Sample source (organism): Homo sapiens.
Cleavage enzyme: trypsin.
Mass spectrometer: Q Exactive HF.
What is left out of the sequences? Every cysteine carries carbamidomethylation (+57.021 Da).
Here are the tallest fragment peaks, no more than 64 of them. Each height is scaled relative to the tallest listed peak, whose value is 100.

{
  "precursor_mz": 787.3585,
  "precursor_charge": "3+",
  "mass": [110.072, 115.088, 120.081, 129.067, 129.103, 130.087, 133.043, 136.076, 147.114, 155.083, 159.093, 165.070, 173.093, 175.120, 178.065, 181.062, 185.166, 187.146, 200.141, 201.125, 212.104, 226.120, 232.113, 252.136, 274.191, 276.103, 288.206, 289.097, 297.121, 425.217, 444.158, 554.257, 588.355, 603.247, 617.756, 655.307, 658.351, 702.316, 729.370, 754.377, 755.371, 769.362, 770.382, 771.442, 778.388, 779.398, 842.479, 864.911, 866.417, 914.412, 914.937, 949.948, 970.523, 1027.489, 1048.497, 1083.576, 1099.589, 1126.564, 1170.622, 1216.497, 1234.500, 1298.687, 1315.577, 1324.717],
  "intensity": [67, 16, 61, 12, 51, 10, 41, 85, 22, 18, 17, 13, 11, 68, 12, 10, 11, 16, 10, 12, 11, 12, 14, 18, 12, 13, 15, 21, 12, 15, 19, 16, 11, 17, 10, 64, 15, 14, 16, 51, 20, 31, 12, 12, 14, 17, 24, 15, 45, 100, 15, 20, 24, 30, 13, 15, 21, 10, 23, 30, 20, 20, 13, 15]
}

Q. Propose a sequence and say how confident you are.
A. EANM(+15.99)AVTRDDDVLCVTEYSR
ID confidence: almost certain

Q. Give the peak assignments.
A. 914.412 is y(7), 136.076 is imm. Y, 175.120 is y(1), 655.307 is y(5), 754.377 is y(6), 133.043 is imm. C(cam), 1027.489 is y(8), 1216.497 is b(11)-H2O, 1234.500 is b(11), 949.948 is y(16)²⁺, 444.158 is b(4)-H2O, 554.257 is y(4), 425.217 is y(3), 864.911 is y(14)²⁺, 1315.577 is b(12)-H2O, 297.121 is b(3)-H2O, 173.093 is a(2), 617.756 is b(11)²⁺, 1126.564 is y(9)

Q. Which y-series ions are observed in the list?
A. y1, y3, y4, y5, y6, y7, y8, y9, y14 and y16.

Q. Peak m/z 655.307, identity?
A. m/z 655.307 corresponds to y(5), i.e. the last 5 residues (TEYSR), charge 1+.